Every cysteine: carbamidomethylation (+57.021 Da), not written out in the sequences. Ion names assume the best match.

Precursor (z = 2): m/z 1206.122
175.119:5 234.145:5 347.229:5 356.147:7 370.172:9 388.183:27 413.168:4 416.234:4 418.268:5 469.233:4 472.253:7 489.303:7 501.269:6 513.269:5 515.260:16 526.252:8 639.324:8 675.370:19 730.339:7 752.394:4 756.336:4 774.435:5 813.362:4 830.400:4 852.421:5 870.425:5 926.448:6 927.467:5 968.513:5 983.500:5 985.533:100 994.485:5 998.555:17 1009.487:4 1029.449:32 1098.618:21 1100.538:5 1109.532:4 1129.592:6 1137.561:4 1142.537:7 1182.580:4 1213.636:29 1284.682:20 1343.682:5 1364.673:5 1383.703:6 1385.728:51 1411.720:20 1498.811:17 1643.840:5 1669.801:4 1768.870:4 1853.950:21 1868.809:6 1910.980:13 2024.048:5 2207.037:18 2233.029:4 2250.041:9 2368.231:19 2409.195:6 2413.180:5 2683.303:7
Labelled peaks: y2 = 234.145, y3 = 347.229, PEE internal = 356.147, b3-H2O = 370.172, b3 = 388.183, GPEE internal = 413.168, y4 = 418.268, PEEI internal = 469.233, y5 = 489.303, b4 = 501.269, y7 = 675.370, y8 = 774.435, y10-NH3 = 968.513, y10 = 985.533, b9-NH3 = 1009.487, y11 = 1098.618, y12 = 1213.636, y13 = 1284.682, y14 = 1385.728, y15 = 1498.811, y18 = 1853.950, y19 = 1910.980, y20 = 2024.048
Proposed peptide: DTK[Carbamyl]LGPEEITADIPNVGEAALSK
Estimated confidence: fairly confident
Elemental formula: C103H171N27O39
Theoretical neutral mass: 2410.2227 Da
Share of listed intensity explained: 56%
Backbone bonds with an ion: 15 of 22
Precursor neutral mass: 2410.229 Da
Residues whose order the peaks leave open: D1-K3, P6-E8, P14-N15, G17-E18, S22-K23

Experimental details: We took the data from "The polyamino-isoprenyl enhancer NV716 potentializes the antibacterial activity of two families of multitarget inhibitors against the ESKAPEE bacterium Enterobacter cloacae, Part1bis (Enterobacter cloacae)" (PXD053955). The sample was prepared from Enterobacter cloacae. Sample conditions: strain: ATCC 23355; material: cell lysate; extract: streptavidin enrichment of click-labelled proteins. Enzyme used for proteolysis: trypsin. Acquisition instrument: Q Exactive Plus. Processing: isotope clusters collapsed and converted to charge 1; other peaks left as measured.